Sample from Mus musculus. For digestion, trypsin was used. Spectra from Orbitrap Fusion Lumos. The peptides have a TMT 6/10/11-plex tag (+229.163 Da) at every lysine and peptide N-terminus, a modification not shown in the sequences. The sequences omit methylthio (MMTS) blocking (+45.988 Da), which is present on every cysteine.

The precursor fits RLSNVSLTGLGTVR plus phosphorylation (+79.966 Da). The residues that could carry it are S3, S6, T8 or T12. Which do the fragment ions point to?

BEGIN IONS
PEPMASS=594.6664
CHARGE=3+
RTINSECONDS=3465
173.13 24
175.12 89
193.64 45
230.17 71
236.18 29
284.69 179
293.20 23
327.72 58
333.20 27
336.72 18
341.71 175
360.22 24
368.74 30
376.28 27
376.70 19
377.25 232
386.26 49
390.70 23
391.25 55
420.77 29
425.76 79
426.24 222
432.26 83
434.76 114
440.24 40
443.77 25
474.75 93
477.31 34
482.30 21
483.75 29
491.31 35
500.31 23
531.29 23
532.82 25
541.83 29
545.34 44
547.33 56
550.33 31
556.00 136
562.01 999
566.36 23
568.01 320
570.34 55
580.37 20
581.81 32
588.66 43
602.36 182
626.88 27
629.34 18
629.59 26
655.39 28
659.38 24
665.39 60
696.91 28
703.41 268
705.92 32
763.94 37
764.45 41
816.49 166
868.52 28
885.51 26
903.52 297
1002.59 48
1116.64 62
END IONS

Ion(s) y(9) at 903.52, y(10) at 1002.59 and y(11) at 1116.64: match for S3, no match for S6. There is a fit between y(7) at 703.41, y(8) at 816.49 and y(9) at 903.52 and S3, and none between y(7) at 703.41, y(8) at 816.49 and y(9) at 903.52 and T8. It is S3, and not T12, that fits y(6) at 602.36, y(7) at 703.41 and y(9) at 903.52. The site of modification is S3; the peptide is RLS(ph)NVSLTGLGTVR.

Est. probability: 99%
Peak identities: 175.12 y(1) | 432.26 y(4) | 545.34 y(5) | 602.36 y(6) | 703.41 y(7) | 816.49 y(8) | 903.52 y(9) | 1002.59 y(10) | 1116.64 y(11) | 193.64 b(1)^2+ | 390.70 b(4)^2+ | 440.24 b(5)^2+ | 483.75 b(6)^2+ | 885.51 y(9)-18 | 284.69 b(3)-98^2+ | 341.71 b(4)-98^2+ | 391.25 b(5)-98^2+ | 868.52 b(6)-98 | 434.76 b(6)-98^2+ | 474.75 b(6)-18^2+ | 491.31 b(7)-98^2+ | 531.29 b(7)-18^2+ | 541.83 b(8)-98^2+ | 581.81 b(8)-18^2+ | 570.34 b(9)-98^2+ | 626.88 b(10)-98^2+ | 655.39 b(11)-98^2+ | 705.92 b(12)-98^2+ | 562.01 precursor-98^3+ | 588.66 precursor-18^3+ | 230.17 whole tag